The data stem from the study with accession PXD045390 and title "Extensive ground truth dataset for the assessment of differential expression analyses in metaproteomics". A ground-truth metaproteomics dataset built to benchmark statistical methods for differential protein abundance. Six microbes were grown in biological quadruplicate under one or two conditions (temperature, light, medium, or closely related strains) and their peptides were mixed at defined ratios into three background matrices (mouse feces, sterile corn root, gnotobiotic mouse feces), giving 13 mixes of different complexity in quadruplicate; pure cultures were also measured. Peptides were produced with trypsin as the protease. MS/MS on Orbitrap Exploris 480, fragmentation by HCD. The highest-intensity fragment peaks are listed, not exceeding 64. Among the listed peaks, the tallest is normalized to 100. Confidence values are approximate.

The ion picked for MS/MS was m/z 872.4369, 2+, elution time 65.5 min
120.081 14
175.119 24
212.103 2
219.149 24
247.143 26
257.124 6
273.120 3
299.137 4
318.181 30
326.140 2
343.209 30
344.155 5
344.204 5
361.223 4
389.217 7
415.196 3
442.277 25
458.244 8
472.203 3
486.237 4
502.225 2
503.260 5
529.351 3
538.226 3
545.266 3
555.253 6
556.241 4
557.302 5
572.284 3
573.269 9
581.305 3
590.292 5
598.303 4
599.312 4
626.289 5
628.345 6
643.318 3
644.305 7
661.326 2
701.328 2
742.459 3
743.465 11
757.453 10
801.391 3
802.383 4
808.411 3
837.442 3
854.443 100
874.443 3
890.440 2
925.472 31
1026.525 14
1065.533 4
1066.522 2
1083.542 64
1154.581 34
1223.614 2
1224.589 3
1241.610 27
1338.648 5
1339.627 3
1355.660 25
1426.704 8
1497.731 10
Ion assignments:
mz,ion
175.119,y1+
343.209,y3+
442.277,y4+
557.302,y5+
628.345,y6+
854.443,y8+
925.472,y9+
1026.525,y10+
1083.542,y11+
1154.581,y12+
1241.610,y13+
1355.660,y14+
1426.704,y15+
1497.731,y16+
247.143,b2+
318.181,b3+
389.217,b4+
503.260,b5+
590.292,b6+
661.326,b7+
890.440,b10+
1065.533,y11-H2O+
1066.522,y11-NH3+
1223.614,y13-H2O+
1224.589,y13-NH3+
486.237,b5-NH3+
572.284,b6-H2O+
573.269,b6-NH3+
643.318,b7-H2O+
644.305,b7-NH3+
701.328,b8-NH3+
801.391,b9-H2O+
802.383,b9-NH3+
219.149,a2+
361.223,a4+
257.124,internal AAN
273.120,internal ANS
344.155,internal AANS
120.081,F immonium
ID: FVAANSAGTAPEADVPAR
Confidence: very strong, 99%
Competing matches: none in contention
Modifications: none | Monoisotopic mass: 1742.8588 Da | Explained intensity: 85% | Bonds covered: 14 of 17 | Measured neutral mass: 1742.859 Da | Order not fixed by the main ion series: F1-V2, P11-E12, P16-A17